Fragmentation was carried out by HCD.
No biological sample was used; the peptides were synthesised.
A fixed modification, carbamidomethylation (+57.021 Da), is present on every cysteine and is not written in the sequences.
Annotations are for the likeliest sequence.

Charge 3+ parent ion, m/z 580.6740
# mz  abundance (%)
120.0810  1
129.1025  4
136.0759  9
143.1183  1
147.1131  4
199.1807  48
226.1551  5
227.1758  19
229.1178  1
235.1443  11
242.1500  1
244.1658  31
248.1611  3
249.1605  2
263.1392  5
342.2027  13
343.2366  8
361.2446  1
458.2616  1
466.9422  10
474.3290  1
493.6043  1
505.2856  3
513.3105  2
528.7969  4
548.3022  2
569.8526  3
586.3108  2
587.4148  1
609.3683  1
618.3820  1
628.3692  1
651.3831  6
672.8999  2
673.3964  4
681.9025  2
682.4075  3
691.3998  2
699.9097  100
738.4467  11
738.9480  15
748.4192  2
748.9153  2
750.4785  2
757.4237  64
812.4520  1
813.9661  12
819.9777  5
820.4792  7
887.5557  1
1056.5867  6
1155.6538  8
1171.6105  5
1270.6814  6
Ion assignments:
- 147.1131: y1
- 244.1658: y2
- 343.2366: y3
- 458.2616: y4
- 628.3692: y6
- 513.3105: y9 2+
- 569.8526: y10 2+
- 651.3831: y11 2+
- 699.9097: y12 2+
- 466.9422: y12 3+
- 757.4237: y13 2+
- 505.2856: y13 3+
- 813.9661: y14 2+
- 227.1758: b2
- 342.2027: b3
- 129.1025: y1-H2O
- 226.1551: y2-H2O
- 691.3998: y12-NH3 2+
- 748.4192: y13-H2O 2+
- 199.1807: a2
- 229.1178: int LD
- 242.1500: int IQ
- 136.0759: Y immonium
- 748.9153: y13-H2O 2+ 13C
Hits:
1. LLDPYIRIQGLDVPK: 0.99
Chemical formula: C81H134N20O22
Calculated mass: 1738.9982 Da
Error: +1.2 ppm
Matched intensity: 75%
Measured neutral mass: 1739.000 Da